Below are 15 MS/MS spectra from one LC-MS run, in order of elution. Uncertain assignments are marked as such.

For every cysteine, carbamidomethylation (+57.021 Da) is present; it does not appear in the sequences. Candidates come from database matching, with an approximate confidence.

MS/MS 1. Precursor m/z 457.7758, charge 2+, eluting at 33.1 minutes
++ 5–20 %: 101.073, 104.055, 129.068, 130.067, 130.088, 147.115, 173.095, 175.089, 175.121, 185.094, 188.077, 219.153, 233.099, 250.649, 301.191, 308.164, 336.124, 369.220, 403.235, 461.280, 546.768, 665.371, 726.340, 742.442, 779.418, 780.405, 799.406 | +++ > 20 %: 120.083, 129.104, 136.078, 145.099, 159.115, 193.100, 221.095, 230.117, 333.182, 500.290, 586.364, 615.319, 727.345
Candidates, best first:
* TAGVPSAIAK (confidence 75%)
Measured neutral mass: 913.537 Da
Peak identities:
129.104 y1-H2O
130.088 y1-NH3
145.099 a2
147.115 y1
173.095 b2
230.117 b3
586.364 y6

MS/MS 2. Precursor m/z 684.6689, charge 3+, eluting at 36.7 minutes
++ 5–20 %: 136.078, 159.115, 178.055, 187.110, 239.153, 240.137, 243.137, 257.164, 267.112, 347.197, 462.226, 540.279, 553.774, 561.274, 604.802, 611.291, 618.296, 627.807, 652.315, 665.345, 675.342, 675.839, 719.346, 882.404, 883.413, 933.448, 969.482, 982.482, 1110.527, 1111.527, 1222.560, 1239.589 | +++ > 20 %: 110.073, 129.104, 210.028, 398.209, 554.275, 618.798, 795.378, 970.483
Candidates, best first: not identified
Measured neutral mass: 2050.985 Da

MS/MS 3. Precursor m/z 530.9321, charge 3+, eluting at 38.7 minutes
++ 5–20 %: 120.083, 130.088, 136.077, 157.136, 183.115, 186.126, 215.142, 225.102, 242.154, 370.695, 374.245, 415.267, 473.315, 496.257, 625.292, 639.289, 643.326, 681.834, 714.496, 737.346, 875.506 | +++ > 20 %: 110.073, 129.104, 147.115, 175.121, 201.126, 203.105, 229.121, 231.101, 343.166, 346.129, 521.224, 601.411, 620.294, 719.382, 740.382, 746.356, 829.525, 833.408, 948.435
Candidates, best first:
* VEITSD(-h2o)SHPFYTGR (confidence 25%)
* VEIT(-h2o)SDSHPFYTGR (confidence 25%)
* VEITSDS(-h2o)HPFYTGR (confidence 20%)
* VEITS(-h2o)DSHPFYTGR (confidence 20%)
Measured neutral mass: 1589.774 Da
Peak identities (best match):
110.073 imm. H
120.083 imm. F
136.077 imm. Y
175.121 y1
201.126 a2
215.142 int IT
225.102 int SH
229.121 b2
370.695 y6 2+
496.257 y4
625.292 y11 2+
643.326 y5
681.834 y12 2+
737.346 y13-H2O 2+
740.382 y6
746.356 y13 2+

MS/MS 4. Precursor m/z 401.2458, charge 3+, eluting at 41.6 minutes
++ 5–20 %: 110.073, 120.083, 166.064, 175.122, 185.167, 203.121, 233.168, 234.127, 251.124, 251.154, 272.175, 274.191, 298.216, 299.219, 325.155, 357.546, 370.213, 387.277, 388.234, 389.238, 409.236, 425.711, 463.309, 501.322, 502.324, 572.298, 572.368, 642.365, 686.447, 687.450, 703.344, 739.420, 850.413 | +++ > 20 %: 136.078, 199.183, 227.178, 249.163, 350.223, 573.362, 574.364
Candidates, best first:
* LHVIPGS(-h2o)ELVR (confidence 55%)
* LHVIPGSE(-h2o)LVR (confidence 35%)
From protein: Arginine deiminase (arcA, A0AAW8RAT9) | Measured neutral mass: 1200.716 Da
Peak identities (best match):
110.073 imm. H
175.122 y1
251.154 b2
274.191 y2
350.223 b3
370.213 y7 2+
387.277 y3
463.309 b4
642.365 y6
739.420 y7

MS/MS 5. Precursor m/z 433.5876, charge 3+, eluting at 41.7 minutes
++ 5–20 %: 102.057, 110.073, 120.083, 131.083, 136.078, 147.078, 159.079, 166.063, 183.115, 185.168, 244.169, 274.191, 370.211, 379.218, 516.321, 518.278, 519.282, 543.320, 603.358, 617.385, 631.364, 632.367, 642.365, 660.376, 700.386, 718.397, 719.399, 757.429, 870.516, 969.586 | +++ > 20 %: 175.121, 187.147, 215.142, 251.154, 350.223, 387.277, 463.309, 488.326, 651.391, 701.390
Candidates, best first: no reliable match
Measured neutral mass: 1297.741 Da

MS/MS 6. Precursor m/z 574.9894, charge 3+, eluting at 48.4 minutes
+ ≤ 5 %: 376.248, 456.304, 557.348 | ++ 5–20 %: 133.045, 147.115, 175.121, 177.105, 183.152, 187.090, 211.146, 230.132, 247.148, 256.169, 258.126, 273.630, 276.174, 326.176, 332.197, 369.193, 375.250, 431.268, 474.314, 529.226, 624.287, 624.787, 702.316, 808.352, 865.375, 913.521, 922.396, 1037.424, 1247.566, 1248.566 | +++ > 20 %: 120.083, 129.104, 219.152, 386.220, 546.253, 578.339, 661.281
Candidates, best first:
* AWNKLTTDTIFVGQK selected as M+1 (confidence 85%)
Mods: none | Elemental formula: C79H124N20O23 | Share of listed intensity explained: 32% | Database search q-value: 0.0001 | Measured neutral mass: 1721.946 Da (M+1 peak) | Order not shown by the fragments: A1-W2, N3-I10, G13-Q14
Peak identities:
120.083 imm. F
129.104 y1-H2O
147.115 y1
230.132 a2
258.126 b2
332.197 y3
431.268 y4
578.339 y5

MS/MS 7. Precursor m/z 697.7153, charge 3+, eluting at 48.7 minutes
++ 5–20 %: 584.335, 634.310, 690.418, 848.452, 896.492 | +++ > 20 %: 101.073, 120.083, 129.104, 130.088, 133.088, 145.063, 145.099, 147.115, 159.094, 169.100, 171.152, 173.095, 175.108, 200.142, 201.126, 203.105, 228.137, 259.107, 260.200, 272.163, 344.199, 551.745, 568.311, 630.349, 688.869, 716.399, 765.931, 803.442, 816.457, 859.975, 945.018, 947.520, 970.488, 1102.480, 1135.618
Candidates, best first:
* TTPSVVSFKN(deam)GEIQVGEVAK (confidence 70%)
Measured neutral mass: 2090.124 Da
Peak identities:
101.073 imm. Q
120.083 imm. F
129.104 y1-H2O
130.088 y1-NH3
147.115 y1
175.108 a2
200.142 y2-H2O
201.126 y2-NH3
203.105 b2
272.163 a3
630.349 y18 3+
803.442 y15 2+
896.492 y17 2+
945.018 y18 2+

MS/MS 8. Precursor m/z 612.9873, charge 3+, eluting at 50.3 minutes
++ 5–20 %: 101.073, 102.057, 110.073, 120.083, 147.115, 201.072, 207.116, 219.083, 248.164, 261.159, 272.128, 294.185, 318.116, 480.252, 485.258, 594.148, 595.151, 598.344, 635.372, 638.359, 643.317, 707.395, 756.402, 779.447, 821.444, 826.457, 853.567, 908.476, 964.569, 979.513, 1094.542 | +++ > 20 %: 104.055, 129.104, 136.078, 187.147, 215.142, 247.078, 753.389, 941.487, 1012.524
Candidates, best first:
* AYLHLLDEQN(deam)GGYLTK selected as M+1 (confidence 90%)
Mods: deamidation on N10 | Elemental formula: C83H126N20O27 | Share of listed intensity explained: 28% | From protein: Knr4/Smi1-like domain-containing protein (CKN69_08950, A0A7Z8CY14) | Measured neutral mass: 1835.940 Da (M+1 peak) | Order not shown by the fragments: A1-H4, L6-D7, E8-Q9, G11-L14
Peak identities:
101.073 imm. Q
102.057 imm. E
110.073 imm. H
129.104 y1-H2O
136.078 imm. Y
147.115 y1
207.116 a2
248.164 y2
485.258 b4
598.344 b5
638.359 y6
753.389 y7
826.457 b7

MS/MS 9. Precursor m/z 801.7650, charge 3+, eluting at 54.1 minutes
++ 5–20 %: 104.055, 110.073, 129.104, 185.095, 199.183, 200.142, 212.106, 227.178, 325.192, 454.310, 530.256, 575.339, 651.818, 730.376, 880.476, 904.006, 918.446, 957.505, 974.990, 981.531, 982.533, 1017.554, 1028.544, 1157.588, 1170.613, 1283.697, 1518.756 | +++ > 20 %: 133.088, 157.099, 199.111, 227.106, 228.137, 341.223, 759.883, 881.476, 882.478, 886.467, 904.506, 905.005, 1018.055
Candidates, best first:
* INIILTTDPTYEAAGVTVMHSR selected as M+1 (confidence 99%)
Mods: none | Elemental formula: C105H172N28O34S | Share of listed intensity explained: 55% | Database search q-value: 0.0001 | From protein: Dihydrofolate reductase (CKN69_10295, A0A2R8A0C8) | Measured neutral mass: 2402.273 Da (M+1 peak) | Order not shown by the fragments: I1-N2, T6-D8, P9-Y11, G15-V16, T17-V18, M19-R22
Peak identities:
104.055 imm. M
110.073 imm. H
129.104 int GV-CO
157.099 int GV
199.111 int PT
199.183 int II-CO
200.142 a2
227.178 int II
228.137 b2
341.223 b3
454.310 b4
530.256 y4
730.376 y6
759.883 y14 2+
886.467 y8
918.446 y17 2+
957.505 y9
974.990 y18 2+
1028.544 y10
1157.588 y11
1518.756 y14

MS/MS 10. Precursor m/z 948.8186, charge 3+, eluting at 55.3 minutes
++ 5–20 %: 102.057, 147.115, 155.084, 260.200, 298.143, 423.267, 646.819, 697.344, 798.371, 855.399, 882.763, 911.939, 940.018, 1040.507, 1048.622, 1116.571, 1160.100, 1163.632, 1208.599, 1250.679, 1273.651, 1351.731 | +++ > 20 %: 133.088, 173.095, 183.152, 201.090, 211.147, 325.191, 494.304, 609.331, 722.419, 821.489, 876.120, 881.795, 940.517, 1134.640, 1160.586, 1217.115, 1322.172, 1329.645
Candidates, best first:
* AEPINSGLVDHTEETSDNLVIDAYLK selected as M+1 (confidence 99%)
Mods: none | Elemental formula: C123H195N31O46 | Share of listed intensity explained: 70% | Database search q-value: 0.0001 | From protein: Peptidoglycan glycosyltransferase (CKN69_10375, A0A7Z8CZ41) | Measured neutral mass: 2843.434 Da (M+1 peak) | Order not shown by the fragments: A1-E2, N5-S6, G7-E14, S16-D17, N18-L19
Peak identities:
102.057 imm. E
147.115 y1
173.095 a2
183.152 int PI-CO
201.090 b2
211.147 int PI
260.200 y2
298.143 b3
325.191 int PIN
423.267 y3
494.304 y4
609.331 y5
722.419 y6
821.489 y7
881.795 y24 3+
1048.622 y9
1116.571 y20 2+
1208.599 y22-NH3 2+
1217.115 y22 2+
1250.679 y11
1273.651 y23 2+
1322.172 y24 2+
1351.731 y12

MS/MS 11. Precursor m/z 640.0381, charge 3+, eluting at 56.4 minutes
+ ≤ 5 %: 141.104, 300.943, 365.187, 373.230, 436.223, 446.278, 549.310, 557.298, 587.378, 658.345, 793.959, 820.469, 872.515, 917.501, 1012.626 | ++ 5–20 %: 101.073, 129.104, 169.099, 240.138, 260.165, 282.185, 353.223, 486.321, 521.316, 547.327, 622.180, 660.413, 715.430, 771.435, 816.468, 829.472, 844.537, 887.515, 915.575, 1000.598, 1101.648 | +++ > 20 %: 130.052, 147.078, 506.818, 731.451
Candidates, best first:
* KMILTQTALTKVEEALQ selected as M+1 (confidence 99%)
Mods: none | Elemental formula: C84H149N21O27S | Share of listed intensity explained: 55% | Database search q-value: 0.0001 | From protein: Large ribosomal subunit protein uL4 (rplD, A0A2R7ZTU5) | Measured neutral mass: 1917.092 Da (M+1 peak) | Order not shown by the fragments: K1-I3, K11-E14
Peak identities:
101.073 imm. Q
130.052 y1-NH3
147.078 y1
260.165 y2
373.230 b3
486.321 b4
587.378 b5
715.430 b6
793.959 b14 2+
816.468 b7
820.469 b15-H2O 2+
829.472 b15 2+
887.515 b8
917.501 y8
1000.598 b9
1101.648 b10

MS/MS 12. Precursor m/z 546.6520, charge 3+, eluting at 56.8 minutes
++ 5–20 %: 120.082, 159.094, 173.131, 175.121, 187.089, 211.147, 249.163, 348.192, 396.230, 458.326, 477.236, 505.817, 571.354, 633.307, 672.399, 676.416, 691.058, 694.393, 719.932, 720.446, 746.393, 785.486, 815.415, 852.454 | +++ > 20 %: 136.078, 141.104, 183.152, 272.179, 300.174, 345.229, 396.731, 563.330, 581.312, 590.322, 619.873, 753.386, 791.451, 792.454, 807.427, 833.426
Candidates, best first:
* TIKDTILVYLENSK selected as M+1 (confidence 90%)
Mods: none | Elemental formula: C74H125N17O24 | Share of listed intensity explained: 15% | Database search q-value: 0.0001 | From protein: Ribonuclease R (rnr, A0A5F0MHQ2) | Measured neutral mass: 1636.934 Da (M+1 peak) | Order not shown by the fragments: T1-I6, N12-K14
Peak identities:
136.078 imm. Y
348.192 y3
477.236 y4
590.322 y5
672.399 b6
753.386 y6
785.486 b7
852.454 y7

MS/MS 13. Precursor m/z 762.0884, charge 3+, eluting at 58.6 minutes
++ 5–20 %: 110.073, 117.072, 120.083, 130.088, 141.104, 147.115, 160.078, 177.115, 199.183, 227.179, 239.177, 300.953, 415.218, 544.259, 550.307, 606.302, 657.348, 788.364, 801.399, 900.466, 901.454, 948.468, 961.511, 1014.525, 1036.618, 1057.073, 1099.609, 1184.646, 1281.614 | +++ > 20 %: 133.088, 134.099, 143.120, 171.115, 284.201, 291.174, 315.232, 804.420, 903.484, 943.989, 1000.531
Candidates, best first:
* GLLISSIRDNDPVVFLEHMK selected as M+1 (confidence 99%)
Mods: none | Elemental formula: C102H167N27O30S | Share of listed intensity explained: 54% | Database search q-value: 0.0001 | From protein: Alpha-ketoacid dehydrogenase subunit beta (CKN69_11245, A0A2R8A1G3) | Measured neutral mass: 2283.243 Da (M+1 peak) | Order not shown by the fragments: G1-L2, S6-D11, P12-V13, H18-M19
Peak identities:
110.073 imm. H
120.083 imm. F
130.088 y1-NH3
143.120 a2
147.115 y1
171.115 b2
199.183 int LL-CO
227.179 int LL
284.201 b3
415.218 y3
544.259 y4
550.307 y9 2+
657.348 y5
804.420 y6
900.466 y15 2+
903.484 y7
943.989 y16 2+
1000.531 y17 2+
1057.073 y18 2+
1099.609 y9
1184.646 b11

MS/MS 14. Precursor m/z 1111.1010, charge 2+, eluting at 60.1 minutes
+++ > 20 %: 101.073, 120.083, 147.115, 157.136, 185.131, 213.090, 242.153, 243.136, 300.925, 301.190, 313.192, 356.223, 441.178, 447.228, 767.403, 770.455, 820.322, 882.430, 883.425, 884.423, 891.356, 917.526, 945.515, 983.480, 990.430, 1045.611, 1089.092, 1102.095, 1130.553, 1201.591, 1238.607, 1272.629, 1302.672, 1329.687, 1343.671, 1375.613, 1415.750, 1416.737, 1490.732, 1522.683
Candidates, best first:
* YLQTWLIEEVGNGQEVTLK selected as M+1 (confidence 60%)
Measured neutral mass: 2220.187 Da (M+1 peak)
Peak identities:
147.115 y1
945.515 y9
1302.672 y12
1415.750 y13

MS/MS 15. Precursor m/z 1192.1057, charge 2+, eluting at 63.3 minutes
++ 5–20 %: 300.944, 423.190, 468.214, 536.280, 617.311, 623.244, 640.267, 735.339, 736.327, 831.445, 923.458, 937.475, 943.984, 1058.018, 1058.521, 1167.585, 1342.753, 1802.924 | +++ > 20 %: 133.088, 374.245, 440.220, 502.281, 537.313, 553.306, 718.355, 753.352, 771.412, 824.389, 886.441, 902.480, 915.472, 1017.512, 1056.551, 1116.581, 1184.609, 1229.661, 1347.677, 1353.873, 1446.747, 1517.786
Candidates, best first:
* IED(-h2o)QLGDLAVYQGLDSFYNLK (confidence 60%)
* IE(-h2o)DQLGDLAVYQGLDSFYNLK (confidence 30%)
From protein: Enolase (eno, A0A2R7ZY60) | Measured neutral mass: 2382.197 Da
Peak identities (best match):
374.245 y3
440.220 a4
468.214 b4
537.313 y4
735.339 b7-H2O
736.327 b7-NH3
753.352 b7
771.412 y6
886.441 y7
937.475 b9
1056.551 y9
1167.585 y10-NH3
1184.609 y10
1347.677 y11
1446.747 y12
1517.786 y13
1802.924 y16

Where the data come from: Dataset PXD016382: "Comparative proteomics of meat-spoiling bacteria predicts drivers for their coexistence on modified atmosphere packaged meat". Experimental condition: material: bacterial cells; medium: meat simulation medium; time: exponential growth phase. The sample was digested using trypsin. MS2 spectra: HCD, acquired on Q Exactive HF-X.